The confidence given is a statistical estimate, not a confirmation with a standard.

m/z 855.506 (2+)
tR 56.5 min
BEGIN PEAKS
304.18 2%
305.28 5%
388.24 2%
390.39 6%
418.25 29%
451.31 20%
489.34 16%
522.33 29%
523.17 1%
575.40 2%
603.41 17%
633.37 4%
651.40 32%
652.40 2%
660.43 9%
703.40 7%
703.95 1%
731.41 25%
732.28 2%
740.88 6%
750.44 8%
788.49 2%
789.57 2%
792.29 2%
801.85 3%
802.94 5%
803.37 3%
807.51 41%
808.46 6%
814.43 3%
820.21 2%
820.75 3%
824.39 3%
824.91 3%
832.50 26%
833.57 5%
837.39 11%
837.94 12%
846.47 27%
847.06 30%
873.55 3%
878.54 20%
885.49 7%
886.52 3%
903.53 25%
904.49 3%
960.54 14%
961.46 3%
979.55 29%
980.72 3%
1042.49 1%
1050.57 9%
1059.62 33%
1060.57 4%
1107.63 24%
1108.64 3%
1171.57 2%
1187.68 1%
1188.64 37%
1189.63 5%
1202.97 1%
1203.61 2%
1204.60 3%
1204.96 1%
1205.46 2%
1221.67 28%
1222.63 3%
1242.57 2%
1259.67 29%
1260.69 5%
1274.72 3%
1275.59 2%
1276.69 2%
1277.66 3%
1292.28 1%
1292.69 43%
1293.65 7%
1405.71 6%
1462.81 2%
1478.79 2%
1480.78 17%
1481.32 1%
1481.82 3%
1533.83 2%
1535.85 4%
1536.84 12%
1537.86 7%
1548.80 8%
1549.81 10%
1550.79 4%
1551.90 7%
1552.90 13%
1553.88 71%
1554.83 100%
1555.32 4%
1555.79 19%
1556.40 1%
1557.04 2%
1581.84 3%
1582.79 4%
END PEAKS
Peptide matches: {"[TMTpro]-LANGATAGVEAK[TMTpro]": "high, 99%"}
Modifications: a TMTpro tag on the N-terminus and a TMTpro tag on K12
Matched intensity: 61%
Backbone bonds with an ion: 11 of 11
Observed mass: 1708.997 Da
Residues whose order the peaks leave open: none
Fragment matches: 390.39 a1, 418.25 b1, 451.31 y1, 489.34 b2, 522.33 y2, 523.17 y2 13C, 575.40 a3, 603.41 b3, 633.37 y3-H2O, 651.40 y3, 652.40 y3 13C, 660.43 b4, 703.40 a5, 731.41 b5, 732.28 b5 13C, 750.44 y4, 807.51 y5, 808.46 y5 13C, 814.43 b6-H2O, 832.50 b6, 833.57 b6 13C, 846.47 p-H2O(2+), 878.54 y6, 885.49 b7-H2O, 903.53 b7, 904.49 b7 13C, 960.54 b8, 961.46 b8 13C, 979.55 y7, 980.72 y7 13C, 1050.57 y8, 1059.62 b9, 1060.57 b9 13C, 1107.63 y9, 1108.64 y9 13C, 1171.57 b10-NH3, 1188.64 b10, 1189.63 b10 13C, 1203.61 y10-H2O, 1204.60 y10-NH3, 1221.67 y10, 1222.63 y10 13C, 1259.67 b11, 1260.69 b11 13C, 1274.72 y11-H2O, 1292.69 y11, 1293.65 y11 13C

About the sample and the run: In terms of species, the sample is from Streptomyces formicae. Recorded for this sample: material: whole-cell biomass; medium: SFM agar; time: 5 days growth. Digestion of the proteins employed trypsin. Fragmentation by CID; spectra measured on Orbitrap Eclipse. Fragments were measured at unit resolution, so match them within 0.5 m/z.